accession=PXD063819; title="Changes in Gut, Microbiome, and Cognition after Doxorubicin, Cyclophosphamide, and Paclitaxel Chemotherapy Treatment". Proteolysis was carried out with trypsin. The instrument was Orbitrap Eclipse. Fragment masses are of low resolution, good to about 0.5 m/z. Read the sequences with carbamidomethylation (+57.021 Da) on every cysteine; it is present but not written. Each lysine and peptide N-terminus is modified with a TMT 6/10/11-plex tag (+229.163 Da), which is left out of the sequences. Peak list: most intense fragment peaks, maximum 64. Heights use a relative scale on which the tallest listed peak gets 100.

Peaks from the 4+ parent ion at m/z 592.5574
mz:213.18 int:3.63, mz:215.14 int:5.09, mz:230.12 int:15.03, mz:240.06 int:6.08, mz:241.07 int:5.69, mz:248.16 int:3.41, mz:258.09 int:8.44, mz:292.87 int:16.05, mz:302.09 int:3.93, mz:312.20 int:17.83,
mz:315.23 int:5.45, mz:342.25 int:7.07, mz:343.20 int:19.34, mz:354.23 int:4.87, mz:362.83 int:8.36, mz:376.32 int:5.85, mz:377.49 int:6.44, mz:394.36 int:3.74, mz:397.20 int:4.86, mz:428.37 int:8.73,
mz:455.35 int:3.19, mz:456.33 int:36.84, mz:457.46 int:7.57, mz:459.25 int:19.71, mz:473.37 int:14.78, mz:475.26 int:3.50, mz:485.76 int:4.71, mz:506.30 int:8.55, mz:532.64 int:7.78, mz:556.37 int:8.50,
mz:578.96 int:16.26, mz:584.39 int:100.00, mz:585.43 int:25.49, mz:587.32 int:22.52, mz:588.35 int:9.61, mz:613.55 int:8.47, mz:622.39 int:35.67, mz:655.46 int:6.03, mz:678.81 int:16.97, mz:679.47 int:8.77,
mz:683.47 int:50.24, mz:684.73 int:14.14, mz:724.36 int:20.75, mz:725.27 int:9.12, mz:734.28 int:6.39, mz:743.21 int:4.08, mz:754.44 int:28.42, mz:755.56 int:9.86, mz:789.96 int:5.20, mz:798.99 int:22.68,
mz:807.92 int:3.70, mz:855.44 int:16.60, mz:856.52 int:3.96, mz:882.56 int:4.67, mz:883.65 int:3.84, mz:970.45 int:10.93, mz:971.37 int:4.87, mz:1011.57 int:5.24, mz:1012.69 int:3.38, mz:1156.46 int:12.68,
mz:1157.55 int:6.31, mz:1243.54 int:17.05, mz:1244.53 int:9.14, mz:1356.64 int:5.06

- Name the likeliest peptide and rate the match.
  ILQVAQELSGEDMHQFHR, probability 0.99

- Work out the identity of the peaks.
  584.39: b3, 683.47: b4, 456.33: b2, 622.39: y10²⁺, 754.44: b5, 585.43: b3 iso1, 587.32: y4, 724.36: y5, 459.25: y3, 343.20: b1, 312.20: y2, 1243.54: y10, 678.81: y11²⁺, 855.44: y6, 578.96: y9²⁺, 292.87: b3²⁺, 230.12: y3²⁺, 1156.46: y9, 970.45: y7, 755.56: b5 iso1, 1244.53: y10 iso1, 725.27: y5 iso1, 428.37: a2 or y6²⁺, 506.30: b7²⁺, 556.37: a3, 362.83: y5²⁺, 457.46: b2 iso1, 1157.55: y9 iso1, 655.46: a4, 315.23: a1, 1011.57: b7, 1356.64: y11, 971.37: y7 iso1, 485.76: y7²⁺, 882.56: b6, 743.21: y12²⁺, 856.52: y6 iso1, 1012.69: b7 iso1

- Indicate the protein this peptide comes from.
  Translin-associated protein X (Tsnax, Q9QZE7), residues 101 to 118.